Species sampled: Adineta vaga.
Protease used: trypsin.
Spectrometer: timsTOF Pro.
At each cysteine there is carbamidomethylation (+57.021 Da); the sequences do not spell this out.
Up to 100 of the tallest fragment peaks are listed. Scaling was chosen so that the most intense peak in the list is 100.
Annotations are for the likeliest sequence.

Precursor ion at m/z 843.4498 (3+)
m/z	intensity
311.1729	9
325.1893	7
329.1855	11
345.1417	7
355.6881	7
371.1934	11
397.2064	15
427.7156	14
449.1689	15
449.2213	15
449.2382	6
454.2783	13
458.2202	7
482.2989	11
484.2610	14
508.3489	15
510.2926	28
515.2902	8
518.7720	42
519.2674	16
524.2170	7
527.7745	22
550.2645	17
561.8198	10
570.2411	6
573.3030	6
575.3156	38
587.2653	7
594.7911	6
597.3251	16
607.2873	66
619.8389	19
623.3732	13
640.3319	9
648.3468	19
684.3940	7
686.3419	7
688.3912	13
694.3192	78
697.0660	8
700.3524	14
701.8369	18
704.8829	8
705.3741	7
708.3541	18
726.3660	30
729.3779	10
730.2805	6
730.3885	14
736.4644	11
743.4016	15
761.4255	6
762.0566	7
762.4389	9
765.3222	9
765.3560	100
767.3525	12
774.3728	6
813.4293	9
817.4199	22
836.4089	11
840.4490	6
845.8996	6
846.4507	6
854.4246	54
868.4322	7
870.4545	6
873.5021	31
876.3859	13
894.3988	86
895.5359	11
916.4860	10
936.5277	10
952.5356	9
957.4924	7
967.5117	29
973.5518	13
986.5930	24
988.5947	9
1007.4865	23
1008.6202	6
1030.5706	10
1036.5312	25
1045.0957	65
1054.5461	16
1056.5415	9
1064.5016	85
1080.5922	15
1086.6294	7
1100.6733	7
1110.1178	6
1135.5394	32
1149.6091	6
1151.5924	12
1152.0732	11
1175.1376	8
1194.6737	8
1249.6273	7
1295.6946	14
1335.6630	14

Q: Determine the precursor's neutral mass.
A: It comes to 2527.328 Da, via (m/z − 1.00728) × 3.

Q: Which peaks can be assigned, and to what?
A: y4 = 449.2213 | y5 +T = 550.2645 | y6 +G = 607.2873 | y7 +S = 694.3192 | y8 +A = 765.3560 | y9 +E = 894.3988 | y10 +L = 1007.4865 | y11 +G = 1064.5016 | y12 +A = 1135.5394 | y14 +SL = 1335.6630 | y23^2+ = 1151.5924 | b5 = 508.3489 | b6 +D = 623.3732 | b7 +L = 736.4644 | b9 +SE = 952.5356 | b10 +Q = 1080.5922 | y9-H2O = 876.3859 | int. SEQ = 345.1417 | int. EQI = 371.1934 | int. PAID = 397.2064 | int. PAIDL = 510.2926 | int. PAIDLS = 597.3251

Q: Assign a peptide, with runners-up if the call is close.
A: IIPAIDLSEQISLAGLEASGTGNMK (near certain, 99%)
Likely also present: ISEEQLIGLLEQVSK (2+), giving b5 = 587.2653 | b6 = 700.3524 | b8 = 870.4545 | y8 = 873.5021 | y9 = 986.5930